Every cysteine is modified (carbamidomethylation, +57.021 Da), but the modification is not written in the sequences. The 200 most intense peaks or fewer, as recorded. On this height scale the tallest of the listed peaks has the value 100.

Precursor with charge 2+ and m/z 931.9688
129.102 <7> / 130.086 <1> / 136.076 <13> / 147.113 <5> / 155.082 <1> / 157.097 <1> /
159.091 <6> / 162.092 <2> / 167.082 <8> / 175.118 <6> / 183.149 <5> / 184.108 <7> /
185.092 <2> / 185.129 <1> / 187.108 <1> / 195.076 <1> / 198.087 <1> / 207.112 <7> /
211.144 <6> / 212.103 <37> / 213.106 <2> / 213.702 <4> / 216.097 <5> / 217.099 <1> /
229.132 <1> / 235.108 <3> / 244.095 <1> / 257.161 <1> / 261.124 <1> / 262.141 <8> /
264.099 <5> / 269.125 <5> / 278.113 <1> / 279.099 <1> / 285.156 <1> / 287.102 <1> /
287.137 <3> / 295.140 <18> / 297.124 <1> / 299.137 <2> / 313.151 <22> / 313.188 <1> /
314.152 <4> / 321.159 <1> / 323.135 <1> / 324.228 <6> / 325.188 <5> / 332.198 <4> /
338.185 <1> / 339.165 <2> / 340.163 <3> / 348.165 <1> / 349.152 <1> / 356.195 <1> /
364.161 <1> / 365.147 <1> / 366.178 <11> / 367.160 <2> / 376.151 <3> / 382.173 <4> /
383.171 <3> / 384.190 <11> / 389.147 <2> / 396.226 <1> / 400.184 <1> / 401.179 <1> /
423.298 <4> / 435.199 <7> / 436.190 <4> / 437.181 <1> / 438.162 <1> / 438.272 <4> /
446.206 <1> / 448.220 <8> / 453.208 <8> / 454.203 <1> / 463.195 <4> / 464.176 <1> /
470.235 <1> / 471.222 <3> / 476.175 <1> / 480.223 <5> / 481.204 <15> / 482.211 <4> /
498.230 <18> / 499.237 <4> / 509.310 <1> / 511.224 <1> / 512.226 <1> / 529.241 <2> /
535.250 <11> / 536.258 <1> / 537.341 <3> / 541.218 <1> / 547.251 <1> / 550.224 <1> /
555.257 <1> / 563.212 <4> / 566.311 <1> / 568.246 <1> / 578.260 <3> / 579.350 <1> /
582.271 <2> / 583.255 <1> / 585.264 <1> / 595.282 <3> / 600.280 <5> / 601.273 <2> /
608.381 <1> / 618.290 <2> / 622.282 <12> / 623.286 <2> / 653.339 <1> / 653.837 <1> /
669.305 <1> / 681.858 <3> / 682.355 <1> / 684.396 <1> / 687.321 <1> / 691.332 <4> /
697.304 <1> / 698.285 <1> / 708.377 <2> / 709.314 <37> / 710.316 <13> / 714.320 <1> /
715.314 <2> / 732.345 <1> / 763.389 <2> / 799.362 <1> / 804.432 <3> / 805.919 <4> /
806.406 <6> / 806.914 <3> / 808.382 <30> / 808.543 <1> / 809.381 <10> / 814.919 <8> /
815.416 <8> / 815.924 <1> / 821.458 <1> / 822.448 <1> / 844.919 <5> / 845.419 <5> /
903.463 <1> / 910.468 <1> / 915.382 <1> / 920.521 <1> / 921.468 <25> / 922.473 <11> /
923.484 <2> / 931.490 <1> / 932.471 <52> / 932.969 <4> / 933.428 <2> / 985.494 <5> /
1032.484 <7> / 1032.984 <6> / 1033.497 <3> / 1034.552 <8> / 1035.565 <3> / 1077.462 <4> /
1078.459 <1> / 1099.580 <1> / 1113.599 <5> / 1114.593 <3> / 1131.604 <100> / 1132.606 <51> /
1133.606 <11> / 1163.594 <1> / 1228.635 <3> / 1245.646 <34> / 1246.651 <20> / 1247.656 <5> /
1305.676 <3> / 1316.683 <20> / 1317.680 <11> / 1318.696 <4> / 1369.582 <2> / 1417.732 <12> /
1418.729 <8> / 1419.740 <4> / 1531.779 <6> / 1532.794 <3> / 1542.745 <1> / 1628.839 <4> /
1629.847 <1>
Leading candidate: FSPNTANPIIVSSSWDK 99%
Modifications: none
Molecular formula: C84H127N21O27
Theoretical neutral mass: 1861.9210 Da
Matched intensity: 71%
Bond coverage: 15 of 16
Protein match: Small ribosomal subunit protein RACK1 (DPMN_025472, A0A9D4LPD0)
Organism: Dreissena polymorpha
Order not shown by the fragments: F1-S2
Interpreted peaks:
ion	m/z
y1-H2O+	129.10
y1-NH3+	130.09
y1+	147.11
internal SP-CO	157.10
imm(W)	159.09
internal SP-H2O	167.08
internal PI-CO	183.15
internal PN-CO	184.11
internal SP	185.09
internal VS	187.11
internal NT-H2O	198.09
a2+	207.11
internal PI	211.14
internal PN	212.10
internal PN iso1	213.11
internal NT	216.10
internal NT iso1	217.10
b2+	235.11
y2+	262.14
internal NTA-H2O	269.13
internal NTA	287.14
internal PNT-H2O	295.14
internal SPN	299.14
internal PNT	313.15
internal PNT iso1	314.15
internal PII	324.23
internal NPI	325.19
internal PNTA	384.19
internal SWD	389.15
internal ANPI	396.23
internal SPNT	400.18
internal NTAN	401.18
internal PIIV	423.30
internal NPII	438.27
b4+	446.21
y3+	448.22
internal SSWD	476.18
internal PNTAN	498.23
internal PNTAN iso1	499.24
b5-H2O+	529.24
y4+	535.25
y4+ iso1	536.26
b5+	547.25
y10++	566.31
internal PNTANP	595.28
b6-H2O+	600.28
b6+	618.29
y5+	622.28
y5+ iso1	623.29
y6+	709.31
y6+ iso1	710.32
b7-H2O+	714.32
b7-NH3+	715.31
y15-H2O++	805.92
y15-NH3++	806.41
y15-NH3++ iso1	806.91
y7+	808.38
y7+ iso1	809.38
y15++	814.92
y15++ iso1	815.42
y15++ iso2	815.92
y8-H2O+	903.46
y8+	921.47
y8+ iso1	922.47
y8+ iso2	923.48
y9+	1034.55
y10-H2O+	1113.60
y10-H2O+ iso1	1114.59
y10+	1131.60
y10+ iso1	1132.61
y10+ iso2	1133.61
y11-NH3+	1228.64
y11+	1245.65
y11+ iso1	1246.65
y11+ iso2	1247.66
y12+	1316.68
y12+ iso1	1317.68
y13+	1417.73
y13+ iso1	1418.73
y13+ iso2	1419.74
y14+	1531.78
y14+ iso1	1532.79
y15+	1628.84
y15+ iso1	1629.85

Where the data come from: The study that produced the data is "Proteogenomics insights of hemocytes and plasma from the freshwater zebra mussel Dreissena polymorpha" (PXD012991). Sample origin: Dreissena polymorpha. Proteins were subjected to digestion with trypsin. MS used: Q Exactive.